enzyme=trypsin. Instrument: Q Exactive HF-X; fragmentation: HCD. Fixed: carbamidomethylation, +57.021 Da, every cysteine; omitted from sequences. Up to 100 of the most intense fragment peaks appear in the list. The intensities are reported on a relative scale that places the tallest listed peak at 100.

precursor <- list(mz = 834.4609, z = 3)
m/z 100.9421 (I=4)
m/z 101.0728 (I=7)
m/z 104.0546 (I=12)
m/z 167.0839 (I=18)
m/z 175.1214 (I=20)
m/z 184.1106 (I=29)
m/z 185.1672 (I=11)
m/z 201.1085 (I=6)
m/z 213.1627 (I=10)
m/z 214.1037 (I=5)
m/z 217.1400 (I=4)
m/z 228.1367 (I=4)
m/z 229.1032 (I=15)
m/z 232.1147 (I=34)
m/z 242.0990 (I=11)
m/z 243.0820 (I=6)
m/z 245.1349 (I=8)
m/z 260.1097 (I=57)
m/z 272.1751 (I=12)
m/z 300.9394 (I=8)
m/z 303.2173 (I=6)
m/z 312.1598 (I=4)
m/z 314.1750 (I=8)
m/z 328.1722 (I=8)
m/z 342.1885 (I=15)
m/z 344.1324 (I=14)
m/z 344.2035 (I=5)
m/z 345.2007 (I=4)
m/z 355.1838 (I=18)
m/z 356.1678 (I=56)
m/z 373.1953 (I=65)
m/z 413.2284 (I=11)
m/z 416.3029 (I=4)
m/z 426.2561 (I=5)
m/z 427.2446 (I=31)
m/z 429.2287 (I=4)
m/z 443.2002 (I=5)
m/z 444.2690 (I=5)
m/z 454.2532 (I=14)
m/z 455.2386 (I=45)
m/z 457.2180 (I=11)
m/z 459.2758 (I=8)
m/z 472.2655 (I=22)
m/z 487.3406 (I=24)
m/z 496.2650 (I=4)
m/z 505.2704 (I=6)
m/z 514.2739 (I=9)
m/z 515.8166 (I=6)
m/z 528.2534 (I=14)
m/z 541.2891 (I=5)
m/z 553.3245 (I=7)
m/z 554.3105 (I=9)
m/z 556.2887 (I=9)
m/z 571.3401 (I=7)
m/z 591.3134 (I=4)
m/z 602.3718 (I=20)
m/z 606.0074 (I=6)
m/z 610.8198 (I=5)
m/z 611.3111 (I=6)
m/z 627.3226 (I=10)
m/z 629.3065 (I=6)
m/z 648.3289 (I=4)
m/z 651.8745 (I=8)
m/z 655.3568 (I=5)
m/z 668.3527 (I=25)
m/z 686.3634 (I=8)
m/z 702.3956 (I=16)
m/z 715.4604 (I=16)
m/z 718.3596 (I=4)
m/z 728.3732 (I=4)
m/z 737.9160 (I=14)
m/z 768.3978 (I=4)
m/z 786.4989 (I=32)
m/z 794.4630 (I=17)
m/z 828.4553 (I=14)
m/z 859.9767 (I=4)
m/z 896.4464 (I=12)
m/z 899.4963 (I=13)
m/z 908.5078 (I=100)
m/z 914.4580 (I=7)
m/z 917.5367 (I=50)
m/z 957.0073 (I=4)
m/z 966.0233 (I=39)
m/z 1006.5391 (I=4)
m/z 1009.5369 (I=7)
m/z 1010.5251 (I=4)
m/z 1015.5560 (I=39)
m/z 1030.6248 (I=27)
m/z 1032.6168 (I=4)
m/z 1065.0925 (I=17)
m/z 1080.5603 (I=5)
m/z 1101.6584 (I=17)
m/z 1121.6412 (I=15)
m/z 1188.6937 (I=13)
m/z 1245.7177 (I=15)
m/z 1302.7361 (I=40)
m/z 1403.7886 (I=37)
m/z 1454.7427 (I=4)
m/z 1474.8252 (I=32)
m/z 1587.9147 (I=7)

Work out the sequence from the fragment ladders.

From precursor m/z 834.4609 and charge 3+, the neutral mass comes to 2500.361 Da.

y ions read from the C-terminal end; the starting point is water plus a proton (19.018):
y1 175.1214: +156.1036 = R
y2 303.2173: +128.0959 = K
y3 416.3029: +113.0856 = L/I
y4 487.3406: +71.0377 = A
y5 602.3718: +115.0312 = D
y6 715.4604: +113.0886 = L/I
y7 786.4989: +71.0385 = A
y8 917.5367: +131.0378 = M
y9 1030.6248: +113.0881 = L/I
y10 1101.6584: +71.0336 = A
y11 1188.6937: +87.0353 = S
y12 1245.7177: +57.0240 = G
y13 1302.7361: +57.0184 = G
y14 1403.7886: +101.0525 = T
y15 1474.8252: +71.0366 = A
y16 1587.9147: +113.0895 = L/I
The whole peptide (MH+) lies 913.45 above the last y ion, matching a gap (residues unknown)

b ladder (N-terminus first), start = proton (1.007):
b2 260.1097: +259.1024 = a gap that may be C(+57.02) + V, or M + Q (this step gives no order)
b3 373.1953: +113.0856 = L/I
b4 472.2655: +99.0702 = V
b5 571.3401: +99.0746 = V
b6 686.3634: +115.0233 = D
b8 914.4580: +228.0946 = a gap that may be D + L/I, or E + V, or M + P, or N + N (this step gives no order)

That gives {259.1024}LVVD{228.0946}LATGGSALMALDALKR; these steps do not settle the rest. L = Leu or Ile.

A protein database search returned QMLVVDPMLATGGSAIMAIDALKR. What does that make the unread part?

259.1024 Da is QM, whose residues add up to 259.099.
228.0946 Da is PM, whose residues add up to 228.093.
Calculated mass 2500.322 Da; observed 2500.361 Da.

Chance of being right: 0.99
Peak annotations:
y18++: 908.5078
b3: 373.1953
b2: 260.1097
b3-NH3: 356.1678
y8: 917.5367
b4-NH3: 455.2386
y13: 1302.7361
y19++: 966.0233
y20++: 1015.5560
y14: 1403.7886
a2: 232.1147
y15: 1474.8252
y7: 786.4989
y9: 1030.6248
b6-H2O: 668.3527
y4: 487.3406
b4: 472.2655
y1: 175.1214
y5: 602.3718
b3-H2O: 355.1838
y10: 1101.6584
y16++: 794.4630
y21++: 1065.0925
y6: 715.4604
y14++: 702.3956
y12: 1245.7177
int(PML): 342.1885
int(PM): 229.1032
y22++: 1121.6412
y15++: 737.9160
precursor-H2O+++: 828.4553
b4-H2O: 454.2532
int(DPM): 344.1324
y11: 1188.6937
y18-H2O++: 899.4963
b8-H2O: 896.4464
immonium M: 104.0546
int(DPML): 457.2180
b2-H2O: 242.0990
int(LV-CO): 185.1672
int(PMLA): 413.2284
int(LV): 213.1627
b5-NH3: 554.3105
int(PMLAT): 514.2739
y13++: 651.8745
b6: 686.3634
y8++: 459.2758
int(ML): 245.1349
int(VVD): 314.1750
b9-H2O: 1009.5369
b5: 571.3401
b5-H2O: 553.3245
b8: 914.4580
y16: 1587.9147
a1: 101.0728
y2: 303.2173
int(PM-CO): 201.1085
y9++: 515.8166
b2-NH3: 243.0820
int(MLV): 344.2035
a4: 444.2690
int(VDPM): 443.2002
y17++: 859.9767
y19-H2O++: 957.0073
a3: 345.2007
int(ML-CO): 217.1400
b9-NH3: 1010.5251
int(VDP): 312.1598
y3: 416.3029